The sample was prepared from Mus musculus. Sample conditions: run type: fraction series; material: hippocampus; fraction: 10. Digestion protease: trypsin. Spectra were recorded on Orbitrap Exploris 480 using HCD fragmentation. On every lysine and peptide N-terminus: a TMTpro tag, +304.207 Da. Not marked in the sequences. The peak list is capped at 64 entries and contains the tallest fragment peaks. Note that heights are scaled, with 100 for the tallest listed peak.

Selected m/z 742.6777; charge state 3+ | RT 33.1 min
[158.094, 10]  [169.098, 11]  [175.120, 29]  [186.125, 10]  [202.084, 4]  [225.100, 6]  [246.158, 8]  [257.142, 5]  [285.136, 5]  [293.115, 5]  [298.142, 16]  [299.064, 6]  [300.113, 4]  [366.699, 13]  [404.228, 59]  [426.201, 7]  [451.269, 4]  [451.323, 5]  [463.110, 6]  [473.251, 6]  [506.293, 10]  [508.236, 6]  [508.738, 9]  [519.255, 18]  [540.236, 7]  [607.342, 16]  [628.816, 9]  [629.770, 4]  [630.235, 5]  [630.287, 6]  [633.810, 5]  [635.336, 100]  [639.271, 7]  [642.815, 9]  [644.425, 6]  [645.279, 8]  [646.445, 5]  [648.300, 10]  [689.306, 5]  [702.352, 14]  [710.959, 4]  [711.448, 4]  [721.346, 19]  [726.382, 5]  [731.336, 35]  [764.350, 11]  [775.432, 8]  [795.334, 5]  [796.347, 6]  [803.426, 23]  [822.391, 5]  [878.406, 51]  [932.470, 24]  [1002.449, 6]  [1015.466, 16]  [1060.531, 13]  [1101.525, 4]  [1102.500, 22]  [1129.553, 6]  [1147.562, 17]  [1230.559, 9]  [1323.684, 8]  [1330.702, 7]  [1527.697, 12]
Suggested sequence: GSGEPAEQSHFM[+15.9949]EDGTAR
Est. probability: 99%
Modified residues: oxidation on M12; Elemental formula: C85[13C]7H141N25[15N]2O35S; Calculated mass: 2224.9980 Da; Taxon: Mus musculus
Ions assigned:
175.120	y_1
246.158	y_2
404.228	y_4
519.255	y_5
648.300	y_6
795.334	y_7
540.236	y_9²⁺
796.347	y_14²⁺
506.293	b_3
635.336	b_4
803.426	b_6
932.470	b_7
1060.531	b_8
1147.562	b_9
642.815	b_10²⁺
158.094	y_1-NH3
630.287	y_6-H2O
731.336	y_7-CH4SO
878.406	y_8-CH4SO
1015.466	y_9-CH4SO
508.236	y_9-CH4SO²⁺
1102.500	y_10-CH4SO
1230.559	y_11-CH4SO
639.271	y_11-NH3²⁺
1527.697	y_14-CH4SO
764.350	y_14-CH4SO²⁺
1129.553	b_9-H2O
633.810	b_10-H2O²⁺
607.342	a_4
775.432	a_6
721.346	parent-CH4SO³⁺
169.098	internal PA
225.100	internal SH
257.142	internal HF-CO
285.136	internal HF
298.142	internal EPA
426.201	internal PAEQ